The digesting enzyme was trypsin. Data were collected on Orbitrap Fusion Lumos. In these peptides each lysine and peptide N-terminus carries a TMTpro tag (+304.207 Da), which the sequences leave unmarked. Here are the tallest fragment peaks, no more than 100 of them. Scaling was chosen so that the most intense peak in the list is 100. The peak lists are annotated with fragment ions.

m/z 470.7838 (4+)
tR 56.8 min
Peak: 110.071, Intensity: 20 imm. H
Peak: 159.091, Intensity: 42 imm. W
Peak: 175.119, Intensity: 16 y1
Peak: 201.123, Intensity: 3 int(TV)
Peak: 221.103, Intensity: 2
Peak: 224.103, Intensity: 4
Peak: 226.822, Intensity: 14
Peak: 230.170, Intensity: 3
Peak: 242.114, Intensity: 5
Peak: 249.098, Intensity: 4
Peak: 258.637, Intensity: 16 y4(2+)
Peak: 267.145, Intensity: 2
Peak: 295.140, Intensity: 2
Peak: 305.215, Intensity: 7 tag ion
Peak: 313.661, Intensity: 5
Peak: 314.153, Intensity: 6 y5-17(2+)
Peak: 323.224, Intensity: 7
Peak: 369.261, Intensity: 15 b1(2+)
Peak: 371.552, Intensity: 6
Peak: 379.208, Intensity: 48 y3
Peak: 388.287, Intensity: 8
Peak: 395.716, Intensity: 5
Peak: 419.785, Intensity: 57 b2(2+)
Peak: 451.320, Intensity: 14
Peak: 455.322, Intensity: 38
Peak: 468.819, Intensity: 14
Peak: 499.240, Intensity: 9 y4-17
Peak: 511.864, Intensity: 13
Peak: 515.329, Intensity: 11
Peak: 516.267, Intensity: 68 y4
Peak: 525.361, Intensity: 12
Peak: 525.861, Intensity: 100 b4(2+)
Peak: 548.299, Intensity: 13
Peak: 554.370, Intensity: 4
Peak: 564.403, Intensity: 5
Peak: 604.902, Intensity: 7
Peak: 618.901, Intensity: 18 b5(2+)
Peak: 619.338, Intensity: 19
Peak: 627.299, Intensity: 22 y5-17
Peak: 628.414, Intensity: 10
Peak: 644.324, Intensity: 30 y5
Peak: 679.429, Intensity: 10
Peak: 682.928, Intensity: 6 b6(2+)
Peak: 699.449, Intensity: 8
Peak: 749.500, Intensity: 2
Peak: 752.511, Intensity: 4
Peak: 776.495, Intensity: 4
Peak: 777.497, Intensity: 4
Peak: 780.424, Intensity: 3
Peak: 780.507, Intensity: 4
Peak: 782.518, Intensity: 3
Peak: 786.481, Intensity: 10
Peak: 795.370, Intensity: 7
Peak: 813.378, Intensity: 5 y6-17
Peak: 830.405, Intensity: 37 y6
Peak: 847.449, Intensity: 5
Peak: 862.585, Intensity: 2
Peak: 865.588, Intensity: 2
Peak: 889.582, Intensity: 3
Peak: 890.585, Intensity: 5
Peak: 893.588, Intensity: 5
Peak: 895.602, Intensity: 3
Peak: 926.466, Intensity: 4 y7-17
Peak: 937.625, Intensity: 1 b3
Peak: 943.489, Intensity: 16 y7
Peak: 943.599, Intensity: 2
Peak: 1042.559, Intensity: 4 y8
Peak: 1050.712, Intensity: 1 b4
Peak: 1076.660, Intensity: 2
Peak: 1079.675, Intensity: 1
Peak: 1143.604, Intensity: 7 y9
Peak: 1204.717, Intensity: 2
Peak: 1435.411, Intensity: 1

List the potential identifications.
KTVIWQHGFR - 0.99